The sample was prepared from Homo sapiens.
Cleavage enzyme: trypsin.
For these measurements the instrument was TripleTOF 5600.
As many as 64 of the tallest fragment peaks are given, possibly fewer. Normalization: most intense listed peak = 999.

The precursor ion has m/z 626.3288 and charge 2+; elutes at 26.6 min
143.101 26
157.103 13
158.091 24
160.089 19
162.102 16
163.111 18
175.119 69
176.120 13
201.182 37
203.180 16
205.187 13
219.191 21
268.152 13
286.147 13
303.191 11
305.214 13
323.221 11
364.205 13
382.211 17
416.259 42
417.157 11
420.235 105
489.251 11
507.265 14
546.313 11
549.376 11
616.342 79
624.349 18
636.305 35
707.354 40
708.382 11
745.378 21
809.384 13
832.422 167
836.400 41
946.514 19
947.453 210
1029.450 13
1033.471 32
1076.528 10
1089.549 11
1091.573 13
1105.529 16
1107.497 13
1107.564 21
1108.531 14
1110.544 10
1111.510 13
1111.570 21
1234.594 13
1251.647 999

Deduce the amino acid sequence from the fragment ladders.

Precursor: m/z 626.3288; charge: 2+; neutral mass: 1250.643 Da.

Reading from the C-terminal end, the y series starts at water plus a proton (19.018):
y1 175.119: +156.101 = R
y3 416.259: +241.140 = a gap that could be L/I + Q
y5 616.342: +200.083 = a gap that could be A + E
y6 745.378: +129.036 = E
y7 832.422: +87.044 = S
What is left from the last y ion to MH+: 419.23 = D with the terminal +304.21

Beginning at a proton (1.007), read the b ions from the N-terminus:
b1 420.235: +419.228 = D with the terminal +304.21
b2 507.265: +87.030 = S
b3 636.305: +129.040 = E
b4 707.354: +71.049 = A
b5 836.400: +129.046 = E
Between the last b ion and the whole peptide (MH+ - H2O): 397.24 = a gap, left open

Sequence with mass gaps: (itraq8)-DSEAE[241.140 Da]R.

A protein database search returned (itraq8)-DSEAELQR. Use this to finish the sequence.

Gap 241.140 -> LQ (241.143)
Its calculated mass is 1250.641 Da, and the precursor gives 1250.643.

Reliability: secure, 99%
Assigned peaks: 1251.65 [precursor]; 832.42 [y7]; 420.24 [b1]; 616.34 [y5]; 175.12 [y1]; 416.26 [y3]; 836.40 [b5]; 707.35 [b4]; 636.31 [b3]; 158.09 [y1-NH3]; 745.38 [y6]; 507.27 [b2]; 286.15 [y2-NH3]; 176.12 [y1 M+1]; 305.21 [cleaved tag]; 489.25 [b2-H2O]